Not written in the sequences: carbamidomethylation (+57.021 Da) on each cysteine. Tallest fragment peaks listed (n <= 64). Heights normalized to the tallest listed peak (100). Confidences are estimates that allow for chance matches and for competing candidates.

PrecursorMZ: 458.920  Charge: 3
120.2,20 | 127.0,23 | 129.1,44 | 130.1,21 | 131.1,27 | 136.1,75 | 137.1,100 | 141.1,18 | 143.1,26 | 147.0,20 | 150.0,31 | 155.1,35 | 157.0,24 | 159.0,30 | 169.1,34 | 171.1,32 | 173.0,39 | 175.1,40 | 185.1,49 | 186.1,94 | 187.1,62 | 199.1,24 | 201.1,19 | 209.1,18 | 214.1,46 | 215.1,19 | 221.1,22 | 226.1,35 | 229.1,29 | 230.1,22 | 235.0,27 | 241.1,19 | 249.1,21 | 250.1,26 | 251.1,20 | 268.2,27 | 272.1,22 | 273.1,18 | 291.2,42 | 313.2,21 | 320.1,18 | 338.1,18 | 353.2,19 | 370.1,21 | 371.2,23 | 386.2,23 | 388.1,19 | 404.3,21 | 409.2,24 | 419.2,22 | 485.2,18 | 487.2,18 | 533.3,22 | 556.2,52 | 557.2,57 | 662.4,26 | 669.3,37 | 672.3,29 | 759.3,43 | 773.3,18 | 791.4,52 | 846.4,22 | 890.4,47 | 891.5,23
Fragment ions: 155.1 is y(1); 291.2 is y(2); 404.3 is y(3); 533.3 is y(4); 662.4 is y(5); 791.4 is y(6); 890.4 is y(7); 173.0 is b(2); 272.1 is b(3); 485.2 is b(5); 137.1 is y(1)-H2O; 386.2 is b(4) or y(3)-H2O; 891.5 is y(7) M+1
Sequence: DGVNVVEEEIK(+8)K(+8)
Confidence: 99%
Mods: a heavy SILAC label on K11 and a heavy SILAC label on K12
Monoisotopic mass: 1373.7373 Da
Intensity explained: 24%
Taxon: Homo sapiens

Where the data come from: Sample: Homo sapiens. The peptides were measured on Orbitrap Fusion. Fragment m/z values are accurate only to about 0.5.